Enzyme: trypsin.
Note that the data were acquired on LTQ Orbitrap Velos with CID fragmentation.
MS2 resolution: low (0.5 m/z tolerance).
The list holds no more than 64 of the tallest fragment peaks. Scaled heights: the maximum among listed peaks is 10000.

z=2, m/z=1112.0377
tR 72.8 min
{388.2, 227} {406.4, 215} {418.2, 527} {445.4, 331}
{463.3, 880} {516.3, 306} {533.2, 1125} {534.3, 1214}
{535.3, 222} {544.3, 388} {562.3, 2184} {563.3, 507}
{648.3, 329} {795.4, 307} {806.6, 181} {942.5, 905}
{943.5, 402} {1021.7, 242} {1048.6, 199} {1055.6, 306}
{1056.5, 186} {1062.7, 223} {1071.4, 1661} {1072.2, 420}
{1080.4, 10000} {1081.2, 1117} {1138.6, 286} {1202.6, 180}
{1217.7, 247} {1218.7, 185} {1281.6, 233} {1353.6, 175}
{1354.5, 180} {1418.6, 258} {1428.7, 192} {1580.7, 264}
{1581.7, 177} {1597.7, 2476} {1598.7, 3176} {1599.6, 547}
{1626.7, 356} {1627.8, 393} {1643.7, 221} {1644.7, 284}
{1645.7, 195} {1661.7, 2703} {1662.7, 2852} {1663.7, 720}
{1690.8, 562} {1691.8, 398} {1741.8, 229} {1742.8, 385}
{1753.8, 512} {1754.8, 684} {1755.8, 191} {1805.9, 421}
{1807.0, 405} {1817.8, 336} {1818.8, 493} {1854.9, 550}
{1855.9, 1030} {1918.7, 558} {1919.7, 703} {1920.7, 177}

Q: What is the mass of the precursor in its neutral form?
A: 2222.061 Da, obtained as 2 × (m/z − 1.00728).

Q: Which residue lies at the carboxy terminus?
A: R (arginine).

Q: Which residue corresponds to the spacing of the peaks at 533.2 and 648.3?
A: The observed gap, 115.1, agrees with the residue mass of aspartate (D), 115.0.

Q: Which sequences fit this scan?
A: [iTRAQ8plex]-TGVPFSQM[Oxidation]IFFDDENR
ID confidence: 0.99

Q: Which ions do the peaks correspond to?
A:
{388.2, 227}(unknown) {406.4, 215}(b1) {418.2, 527}(y3) {445.4, 331}(b2-H2O)
{463.3, 880}(b2) {516.3, 306}(y4-NH3) {533.2, 1125}(y4) {534.3, 1214}(a3)
{535.3, 222}(unknown) {544.3, 388}(b3-H2O) {562.3, 2184}(b3) {563.3, 507}(b3 13C)
{648.3, 329}(y5) {795.4, 307}(y6) {806.6, 181}(b5) {942.5, 905}(y7)
{943.5, 402}(y7 13C) {1021.7, 242}(b7) {1048.6, 199}(unknown) {1055.6, 306}(y8)
{1056.5, 186}(y8 13C) {1062.7, 223}(unknown) {1071.4, 1661}(unknown) {1072.2, 420}(unknown)
{1080.4, 10000}(unknown) {1081.2, 1117}(unknown) {1138.6, 286}(unknown) {1202.6, 180}(unknown)
{1217.7, 247}(unknown) {1218.7, 185}(unknown) {1281.6, 233}(b9) {1353.6, 175}(unknown)
{1354.5, 180}(unknown) {1418.6, 258}(unknown) {1428.7, 192}(b10) {1580.7, 264}(unknown)
{1581.7, 177}(unknown) {1597.7, 2476}(unknown) {1598.7, 3176}(unknown) {1599.6, 547}(unknown)
{1626.7, 356}(unknown) {1627.8, 393}(unknown) {1643.7, 221}(y13-H2O) {1644.7, 284}(y13-NH3)
{1645.7, 195}(y13-NH3 13C) {1661.7, 2703}(y13) {1662.7, 2852}(y13 13C) {1663.7, 720}(unknown)
{1690.8, 562}(b12) {1691.8, 398}(b12 13C) {1741.8, 229}(unknown) {1742.8, 385}(y14-H2O)
{1753.8, 512}(unknown) {1754.8, 684}(unknown) {1755.8, 191}(unknown) {1805.9, 421}(b13)
{1807.0, 405}(b13 13C) {1817.8, 336}(y15) {1818.8, 493}(unknown) {1854.9, 550}(unknown)
{1855.9, 1030}(unknown) {1918.7, 558}(unknown) {1919.7, 703}(unknown) {1920.7, 177}(unknown)

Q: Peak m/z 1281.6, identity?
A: The signal at m/z 1281.6 is annotated b9: the first 9 residues (TGVPFSQMI), charge 1+.